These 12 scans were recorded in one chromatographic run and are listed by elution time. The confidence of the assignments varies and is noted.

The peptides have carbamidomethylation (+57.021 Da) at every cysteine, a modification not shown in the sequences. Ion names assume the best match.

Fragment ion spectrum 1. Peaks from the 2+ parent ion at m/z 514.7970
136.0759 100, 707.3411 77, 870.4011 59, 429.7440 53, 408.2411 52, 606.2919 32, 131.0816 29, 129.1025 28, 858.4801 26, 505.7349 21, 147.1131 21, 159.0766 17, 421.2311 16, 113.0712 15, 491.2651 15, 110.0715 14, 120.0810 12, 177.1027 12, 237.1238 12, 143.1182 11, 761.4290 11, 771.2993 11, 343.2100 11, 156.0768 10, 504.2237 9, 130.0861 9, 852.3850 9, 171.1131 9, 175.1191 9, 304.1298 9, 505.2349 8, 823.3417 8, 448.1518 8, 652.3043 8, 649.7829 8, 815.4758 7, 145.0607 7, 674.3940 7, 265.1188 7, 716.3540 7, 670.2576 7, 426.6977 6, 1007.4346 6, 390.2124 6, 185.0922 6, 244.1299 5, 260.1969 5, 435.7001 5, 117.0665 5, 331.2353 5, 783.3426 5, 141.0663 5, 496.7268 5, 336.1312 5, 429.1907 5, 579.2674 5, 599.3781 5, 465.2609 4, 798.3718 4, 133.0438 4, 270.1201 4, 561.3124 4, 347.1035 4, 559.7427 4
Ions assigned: 175.1191 y1 +R, 390.2124 y3 +SQ, 561.3124 y4 +K(carb), 674.3940 y5 +L, 761.4290 y6 +S, 858.4801 y7 +P, 429.7440 y7^2, 465.2609 y8^2 +A, 171.1131 b2 +VA, 421.2311 y7-NH3^2, 143.1182 a2
Top candidate: VAPSLK(carb)SQR, 90%
Modifications: carbamylation on K6
Explained intensity: 17%
Cleavages seen: 7 of 8
Taxon: Homo sapiens
Order not shown by the fragments: S7-Q8

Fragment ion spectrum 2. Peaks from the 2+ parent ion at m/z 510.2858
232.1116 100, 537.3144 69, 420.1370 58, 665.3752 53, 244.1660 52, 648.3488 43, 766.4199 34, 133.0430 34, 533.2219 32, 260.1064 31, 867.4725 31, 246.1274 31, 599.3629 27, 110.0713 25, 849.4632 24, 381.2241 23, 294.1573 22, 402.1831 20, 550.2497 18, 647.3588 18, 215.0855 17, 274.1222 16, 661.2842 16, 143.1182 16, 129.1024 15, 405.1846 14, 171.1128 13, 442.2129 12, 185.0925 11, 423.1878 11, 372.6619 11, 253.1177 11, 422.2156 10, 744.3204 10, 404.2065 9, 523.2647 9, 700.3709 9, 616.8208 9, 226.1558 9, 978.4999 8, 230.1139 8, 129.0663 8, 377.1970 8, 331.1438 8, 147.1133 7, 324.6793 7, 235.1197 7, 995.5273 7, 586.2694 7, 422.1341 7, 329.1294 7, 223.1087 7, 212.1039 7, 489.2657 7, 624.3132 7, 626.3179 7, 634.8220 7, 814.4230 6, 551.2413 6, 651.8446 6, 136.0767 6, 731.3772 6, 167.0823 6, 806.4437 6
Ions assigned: no assignments
Top candidate: no reliable match

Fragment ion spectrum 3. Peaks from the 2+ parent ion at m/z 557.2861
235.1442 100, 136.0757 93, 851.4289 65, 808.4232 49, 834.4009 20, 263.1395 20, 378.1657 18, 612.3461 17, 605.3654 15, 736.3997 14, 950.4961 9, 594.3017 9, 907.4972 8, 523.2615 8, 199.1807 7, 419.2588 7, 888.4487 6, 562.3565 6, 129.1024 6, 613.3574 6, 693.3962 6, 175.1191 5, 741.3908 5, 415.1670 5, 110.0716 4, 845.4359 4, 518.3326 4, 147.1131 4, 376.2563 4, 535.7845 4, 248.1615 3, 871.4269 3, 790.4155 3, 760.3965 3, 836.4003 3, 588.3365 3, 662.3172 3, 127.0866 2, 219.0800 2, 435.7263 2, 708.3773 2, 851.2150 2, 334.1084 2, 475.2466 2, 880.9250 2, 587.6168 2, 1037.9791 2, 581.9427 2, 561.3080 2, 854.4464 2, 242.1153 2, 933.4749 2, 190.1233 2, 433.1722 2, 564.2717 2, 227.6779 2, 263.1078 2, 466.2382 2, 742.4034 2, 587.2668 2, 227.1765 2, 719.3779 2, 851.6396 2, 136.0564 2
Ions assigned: 147.1131 y1 +K, 248.1615 y2 +T, 419.2588 y3 +K(carb), 518.3326 y4 +V, 605.3654 y5 +S, 736.3997 y6 +M, 851.4289 y7 +D, 950.4961 y8 +V, 263.1395 b2 +YV, 378.1657 b3 +D, 129.1024 y1-H2O, 588.3365 y5-NH3, 719.3779 y6-NH3, 834.4009 y7-NH3, 933.4749 y8-NH3, 235.1442 a2, 219.0800 internal MS, 334.1084 internal DMS, 433.1722 internal VDMS, 136.0757 imm. Y
Top candidate: YVDMSVK(carb)TK, 90%
Modifications: carbamylation on K7
Explained intensity: 65%
Cleavages seen: 8 of 8
Taxon: Homo sapiens
Order not shown by the fragments: none

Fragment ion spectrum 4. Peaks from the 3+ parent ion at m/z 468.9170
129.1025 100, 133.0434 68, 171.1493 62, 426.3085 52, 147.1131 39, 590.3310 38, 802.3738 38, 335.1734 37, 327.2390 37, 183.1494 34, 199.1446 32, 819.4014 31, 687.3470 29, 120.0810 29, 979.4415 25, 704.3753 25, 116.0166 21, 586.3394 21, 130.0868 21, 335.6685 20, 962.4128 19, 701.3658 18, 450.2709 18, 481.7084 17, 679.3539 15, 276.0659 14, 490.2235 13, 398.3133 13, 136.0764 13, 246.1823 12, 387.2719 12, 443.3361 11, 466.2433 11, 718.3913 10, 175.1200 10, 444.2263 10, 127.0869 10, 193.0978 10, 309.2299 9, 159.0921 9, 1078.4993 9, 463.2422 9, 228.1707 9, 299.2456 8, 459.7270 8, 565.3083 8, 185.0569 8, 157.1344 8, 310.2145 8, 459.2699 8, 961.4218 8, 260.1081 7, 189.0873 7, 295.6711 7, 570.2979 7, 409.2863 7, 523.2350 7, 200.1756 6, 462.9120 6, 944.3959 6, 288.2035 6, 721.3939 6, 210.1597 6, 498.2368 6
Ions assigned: 147.1131 y1 +K, 246.1823 y2 +V, 450.2709 y4 +GF, 590.3310 y6 +GT(-h2o), 295.6711 y6^2, 704.3753 y7 +N, 819.4014 y8 +D, 979.4415 y9 +C, 490.2235 y9^2, 1078.4993 y10 +V, 228.1707 b2 +KV, 327.2390 b3 +V, 426.3085 b4 +V, 586.3394 b5 +C, 701.3658 b6 +D, 129.1025 y1-H2O, 130.0868 y1-NH3, 687.3470 y7-NH3, 802.3738 y8-NH3, 961.4218 y9-H2O, 962.4128 y9-NH3, 481.7084 y9-NH3^2, 210.1597 b2-H2O, 309.2299 b3-H2O, 310.2145 b3-NH3, 409.2863 b4-NH3, 498.2368 b10-NH3^2, 200.1756 a2, 299.2456 a3, 398.3133 a4, 462.9120 precursor-H2O^3, 463.2422 precursor-NH3^3, 171.1493 internal VV-CO, 199.1446 internal VV, 260.1081 internal VC, 276.0659 internal CD, 120.0810 imm. F, 133.0434 imm. C(cam)
Top candidate: KVVVCDNGT(-h2o)GFVK, 90%
Modifications: dehydration on T9
Explained intensity: 74%
Cleavages seen: 9 of 12
Taxon: Homo sapiens
Order not shown by the fragments: K1-V2, G8-T9, G10-F11

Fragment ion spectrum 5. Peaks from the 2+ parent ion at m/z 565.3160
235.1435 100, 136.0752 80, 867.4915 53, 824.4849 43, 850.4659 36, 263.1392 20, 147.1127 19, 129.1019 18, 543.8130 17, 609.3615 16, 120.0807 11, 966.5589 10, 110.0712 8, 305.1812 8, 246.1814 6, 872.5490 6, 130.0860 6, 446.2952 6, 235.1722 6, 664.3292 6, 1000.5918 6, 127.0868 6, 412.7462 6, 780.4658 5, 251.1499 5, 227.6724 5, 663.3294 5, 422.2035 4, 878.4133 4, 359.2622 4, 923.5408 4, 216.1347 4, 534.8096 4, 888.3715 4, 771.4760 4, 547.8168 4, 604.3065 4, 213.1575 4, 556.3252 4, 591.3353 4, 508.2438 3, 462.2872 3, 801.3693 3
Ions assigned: 147.1127 y1 +K, 246.1814 y2 +V, 359.2622 y3 +L, 446.2952 y4 +S, 609.3615 y5 +Y, 305.1812 y5^2, 780.4658 y6 +K(carb), 867.4915 y7 +S, 966.5589 y8 +V, 263.1392 b2 +YV, 129.1019 y1-H2O, 130.0860 y1-NH3, 850.4659 y7-NH3, 235.1435 a2, 213.1575 internal LV, 422.2035 internal SK(carb)Y, 136.0752 imm. Y
Top candidate: YVSK(carb)YSLVK, 90%
Modifications: carbamylation on K4
Explained intensity: 69%
Cleavages seen: 8 of 8
Taxon: Homo sapiens
Order not shown by the fragments: none

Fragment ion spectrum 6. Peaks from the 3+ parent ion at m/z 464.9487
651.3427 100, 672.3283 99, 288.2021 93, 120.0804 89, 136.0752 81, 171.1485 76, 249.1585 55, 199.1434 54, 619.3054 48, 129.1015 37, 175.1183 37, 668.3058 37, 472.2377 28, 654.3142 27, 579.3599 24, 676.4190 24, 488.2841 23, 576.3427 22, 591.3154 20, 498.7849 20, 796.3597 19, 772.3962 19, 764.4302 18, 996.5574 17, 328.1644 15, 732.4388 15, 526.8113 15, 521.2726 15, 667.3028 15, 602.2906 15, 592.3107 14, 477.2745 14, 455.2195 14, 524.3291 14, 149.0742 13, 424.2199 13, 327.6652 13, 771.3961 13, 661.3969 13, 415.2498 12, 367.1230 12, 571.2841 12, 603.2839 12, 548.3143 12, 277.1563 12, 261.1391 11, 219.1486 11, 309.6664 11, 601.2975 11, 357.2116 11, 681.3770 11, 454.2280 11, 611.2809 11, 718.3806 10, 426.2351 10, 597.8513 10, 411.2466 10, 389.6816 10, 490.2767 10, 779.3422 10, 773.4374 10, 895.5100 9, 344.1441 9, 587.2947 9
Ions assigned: 175.1183 y1 +R, 411.2466 y3 +VH, 524.3291 y4 +I, 895.5100 y7 +AEK(carb), 996.5574 y8 +T, 498.7849 y8^2, 548.3143 y9^2 +V, 597.8513 y10^2 +V, 199.1434 b2 +VV, 171.1485 a2
Top candidate: VVVVTAEK(carb)IVHR, 70%

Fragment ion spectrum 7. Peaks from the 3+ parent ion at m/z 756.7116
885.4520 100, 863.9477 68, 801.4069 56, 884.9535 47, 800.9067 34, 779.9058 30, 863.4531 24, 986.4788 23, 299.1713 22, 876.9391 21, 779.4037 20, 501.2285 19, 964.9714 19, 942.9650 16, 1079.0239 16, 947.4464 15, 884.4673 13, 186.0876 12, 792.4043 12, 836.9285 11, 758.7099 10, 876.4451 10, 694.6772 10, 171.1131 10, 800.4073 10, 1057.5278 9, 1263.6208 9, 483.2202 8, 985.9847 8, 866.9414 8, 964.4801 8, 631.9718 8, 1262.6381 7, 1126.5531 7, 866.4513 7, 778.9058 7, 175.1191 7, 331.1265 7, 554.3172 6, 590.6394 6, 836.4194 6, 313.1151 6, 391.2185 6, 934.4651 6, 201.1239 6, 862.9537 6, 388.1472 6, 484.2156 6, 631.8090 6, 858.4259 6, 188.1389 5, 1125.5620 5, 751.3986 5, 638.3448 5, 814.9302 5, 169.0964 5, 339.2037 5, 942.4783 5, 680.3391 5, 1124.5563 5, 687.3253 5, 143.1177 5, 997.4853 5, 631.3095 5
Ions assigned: 175.1191 y1 +R, 1124.5563 y8, 631.3095 y9^2 +H, 800.4073 y12^2 +PLQ, 171.1131 b2 +LG, 299.1713 b3 +Q, 501.2285 b5 +SD, 483.2202 b5-H2O, 143.1177 a2, 631.8090 y9^2 M+1, 1125.5620 y8 M+1
Top candidate: LGQSDPAPLQHQMDIYQK(carb)R, 25%

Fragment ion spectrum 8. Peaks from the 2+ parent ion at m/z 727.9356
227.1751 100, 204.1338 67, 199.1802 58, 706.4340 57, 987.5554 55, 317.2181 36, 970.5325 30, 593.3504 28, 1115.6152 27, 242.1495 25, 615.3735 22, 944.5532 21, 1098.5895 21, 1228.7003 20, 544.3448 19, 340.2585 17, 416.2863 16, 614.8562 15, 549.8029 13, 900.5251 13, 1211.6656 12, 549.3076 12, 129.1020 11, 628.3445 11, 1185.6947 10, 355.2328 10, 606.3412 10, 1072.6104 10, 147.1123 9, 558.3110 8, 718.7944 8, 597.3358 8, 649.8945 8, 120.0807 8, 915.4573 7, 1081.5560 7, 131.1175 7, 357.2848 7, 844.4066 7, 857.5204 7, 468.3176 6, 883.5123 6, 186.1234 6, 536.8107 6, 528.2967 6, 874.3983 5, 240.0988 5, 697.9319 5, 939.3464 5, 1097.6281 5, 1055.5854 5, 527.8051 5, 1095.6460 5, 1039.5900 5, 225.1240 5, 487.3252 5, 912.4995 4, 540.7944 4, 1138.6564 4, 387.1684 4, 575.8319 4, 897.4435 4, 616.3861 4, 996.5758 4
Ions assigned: 147.1123 y1 +K, 204.1338 y2 +G, 317.2181 y3 +I, 416.2863 y4 +V, 487.3252 y5 +A, 544.3448 y6 +G, 900.5251 y9 +K(carb)NA, 987.5554 y10 +S, 1115.6152 y11 +Q, 558.3110 y11^2, 1228.7003 y12 +L, 614.8562 y12^2, 227.1751 b2 +IL, 340.2585 b3 +L, 468.3176 b4 +Q, 1039.5900 b10, 1138.6564 b11 +V, 129.1020 y1-H2O, 186.1234 y2-H2O, 970.5325 y10-NH3, 1098.5895 y11-NH3, 549.3076 y11-H2O^2, 549.8029 y11-NH3^2, 1211.6656 y12-NH3, 606.3412 y12-NH3^2, 199.1802 a2, 242.1495 internal LQ, 355.2328 internal LLQ
Top candidate: ILLQSK(carb)NAGAVIGK, 85%
Modifications: carbamylation on K6
Explained intensity: 66%
Cleavages seen: 10 of 13
Taxon: Homo sapiens
Order not shown by the fragments: K6-A8

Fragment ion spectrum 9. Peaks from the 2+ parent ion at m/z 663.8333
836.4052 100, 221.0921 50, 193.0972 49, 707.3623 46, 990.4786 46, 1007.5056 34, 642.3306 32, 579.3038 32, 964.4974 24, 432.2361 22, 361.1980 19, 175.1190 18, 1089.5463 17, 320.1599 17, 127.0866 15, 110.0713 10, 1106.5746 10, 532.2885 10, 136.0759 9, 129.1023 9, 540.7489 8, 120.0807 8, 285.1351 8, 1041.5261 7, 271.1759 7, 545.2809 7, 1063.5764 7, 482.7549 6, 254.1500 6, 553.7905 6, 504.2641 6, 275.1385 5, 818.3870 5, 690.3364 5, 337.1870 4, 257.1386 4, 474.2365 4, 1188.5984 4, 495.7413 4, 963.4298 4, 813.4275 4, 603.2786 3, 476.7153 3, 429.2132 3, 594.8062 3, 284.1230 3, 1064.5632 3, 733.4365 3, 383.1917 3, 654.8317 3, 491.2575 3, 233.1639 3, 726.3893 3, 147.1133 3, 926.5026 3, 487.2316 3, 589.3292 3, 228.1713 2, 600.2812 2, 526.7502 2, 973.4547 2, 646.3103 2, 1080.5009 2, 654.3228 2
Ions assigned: 175.1190 y1 +R, 361.1980 y2 +W, 432.2361 y3 +A, 579.3038 y4 +F, 707.3623 y5 +Q, 836.4052 y6 +E, 1007.5056 y7 +K(carb), 1106.5746 y8 +V, 553.7905 y8^2, 221.0921 b2 +GY, 320.1599 b3 +V, 491.2575 b4 +K(carb), 690.3364 y5-NH3, 818.3870 y6-H2O, 990.4786 y7-NH3, 495.7413 y7-NH3^2, 1089.5463 y8-NH3, 545.2809 y8-NH3^2, 474.2365 b4-NH3, 603.2786 b5-NH3, 193.0972 a2, 654.8317 precursor-H2O^2, 271.1759 internal VK(carb), 120.0807 imm. F, 136.0759 imm. Y
Top candidate: GYVK(carb)EQFAWR, 90%
Modifications: carbamylation on K4
Explained intensity: 70%
Cleavages seen: 8 of 9
Taxon: Homo sapiens
Order not shown by the fragments: G1-Y2

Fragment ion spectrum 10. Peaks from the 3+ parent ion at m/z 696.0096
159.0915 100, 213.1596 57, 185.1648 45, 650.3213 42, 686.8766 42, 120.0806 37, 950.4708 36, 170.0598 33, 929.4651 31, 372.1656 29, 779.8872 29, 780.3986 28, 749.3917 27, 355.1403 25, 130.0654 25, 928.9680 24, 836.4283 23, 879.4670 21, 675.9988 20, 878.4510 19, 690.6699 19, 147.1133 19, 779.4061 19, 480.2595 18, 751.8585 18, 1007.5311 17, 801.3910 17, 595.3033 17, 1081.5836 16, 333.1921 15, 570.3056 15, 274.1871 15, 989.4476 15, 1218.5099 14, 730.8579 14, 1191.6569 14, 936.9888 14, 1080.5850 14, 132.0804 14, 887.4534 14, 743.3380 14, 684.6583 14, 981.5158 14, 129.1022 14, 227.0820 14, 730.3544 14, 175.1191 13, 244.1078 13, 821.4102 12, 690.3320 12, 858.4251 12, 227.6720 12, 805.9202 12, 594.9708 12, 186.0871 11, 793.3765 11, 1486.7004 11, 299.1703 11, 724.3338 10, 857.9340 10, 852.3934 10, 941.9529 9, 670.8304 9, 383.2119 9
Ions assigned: 147.1133 y1 +K, 333.1921 y2 +W, 480.2595 y3 +F, 724.3338 y5 +ED, 852.3934 y6 +Q, 989.4476 y7 +H, 1218.5099 y9 +ND, 751.8585 y11^2 +LK(carb), 801.3910 y12^2 +V, 857.9340 y13^2 +I, 950.4708 y15^2 +GQ, 244.1078 b2 +WG, 372.1656 b3 +Q, 129.1022 y1-H2O, 743.3380 y11-NH3^2, 941.9529 y15-NH3^2, 355.1403 b3-NH3, 690.3320 precursor-NH3^3, 299.1703 internal GQI, 120.0806 imm. F, 159.0915 imm. W, 690.6699 precursor-NH3^3 M+1
Top candidate: WGQIVLK(carb)NDHQEDFWK, 85%
Modifications: carbamylation on K7
Explained intensity: 36%
Cleavages seen: 12 of 15
Taxon: Homo sapiens
Order not shown by the fragments: L6-K7, N8-D9, E12-D13

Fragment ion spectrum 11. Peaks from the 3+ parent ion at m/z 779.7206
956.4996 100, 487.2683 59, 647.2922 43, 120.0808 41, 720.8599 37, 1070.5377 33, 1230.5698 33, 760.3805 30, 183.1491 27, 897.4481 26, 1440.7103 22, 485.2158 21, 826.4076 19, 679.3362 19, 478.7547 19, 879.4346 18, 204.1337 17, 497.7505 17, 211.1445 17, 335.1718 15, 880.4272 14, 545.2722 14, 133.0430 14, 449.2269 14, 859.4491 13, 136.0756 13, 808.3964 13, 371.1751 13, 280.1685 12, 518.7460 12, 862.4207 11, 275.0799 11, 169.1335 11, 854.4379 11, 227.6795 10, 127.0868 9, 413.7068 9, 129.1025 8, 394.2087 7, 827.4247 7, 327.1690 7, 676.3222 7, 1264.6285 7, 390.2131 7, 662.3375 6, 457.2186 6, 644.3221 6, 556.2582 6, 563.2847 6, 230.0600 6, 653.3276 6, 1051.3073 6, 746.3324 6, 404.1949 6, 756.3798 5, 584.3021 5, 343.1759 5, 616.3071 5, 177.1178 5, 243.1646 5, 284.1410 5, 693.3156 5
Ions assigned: 204.1337 y2 +GK, 390.2131 y3 +W, 487.2683 y4 +P, 647.2922 y5 +C, 760.3805 y6 +L, 859.4491 y7 +V, 956.4996 y8 +P, 478.7547 y8^2, 1070.5377 y9 +N, 1230.5698 y10 +C, 1440.7103 y12 +PI, 720.8599 y12^2, 756.3798 y13^2 +A, 335.1718 b2 +YK(carb), 679.3362 b6, 826.4076 b7 +F, 413.7068 b7^2, 897.4481 b8 +A, 449.2269 b8^2, 497.7505 b9^2 +P, 129.1025 y1-H2O, 404.1949 b3-H2O, 808.3964 b7-H2O, 879.4346 b8-H2O, 880.4272 b8-NH3, 394.2087 a3, 183.1491 internal PI-CO, 211.1445 internal PI, 275.0799 internal CN, 284.1410 internal PW, 371.1751 internal PIC, 485.2158 internal PICN, 120.0808 imm. F, 133.0430 imm. C(cam), 136.0756 imm. Y
Top candidate: YK(carb)SVSAFAPICNPVLCPWGK, 65% or (carb)-YKSVSAFAPICNPVLCPWGK, 20%
Localization is not certain.
Taxon: Homo sapiens

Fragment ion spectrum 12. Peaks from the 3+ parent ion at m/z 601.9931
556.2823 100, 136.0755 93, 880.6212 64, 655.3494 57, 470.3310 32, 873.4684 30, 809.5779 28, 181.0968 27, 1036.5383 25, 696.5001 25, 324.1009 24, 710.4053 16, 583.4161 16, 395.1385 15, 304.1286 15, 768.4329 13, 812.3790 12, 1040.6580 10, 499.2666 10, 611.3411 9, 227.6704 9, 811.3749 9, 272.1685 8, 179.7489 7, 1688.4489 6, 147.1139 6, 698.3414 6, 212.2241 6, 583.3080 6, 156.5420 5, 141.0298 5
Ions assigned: 272.1685 y2 +PR, 556.2823 y6, 655.3494 y7 +V, 768.4329 y8 +I, 611.3411 b6, 710.4053 b7 +V, 873.4684 b8 +Y, 1036.5383 b9 +Y, 181.0968 b2-H2O, 136.0755 imm. Y
Top candidate: TPLIADVYYIVGGT(-h2o)SPR, 55% or TPLIADVYYIVGGTS(-h2o)PR, 30%
Localization is not certain.
Taxon: Homo sapiens

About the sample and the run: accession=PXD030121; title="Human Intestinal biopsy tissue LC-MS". The sample is from Homo sapiens. Sample conditions: material: colon biopsy tissue; clinical group: severe ulcerative colitis; treatment: none (no infliximab history). Cleavage enzyme: trypsin. MS instrument: Orbitrap Exploris 480 | fragmentation: HCD.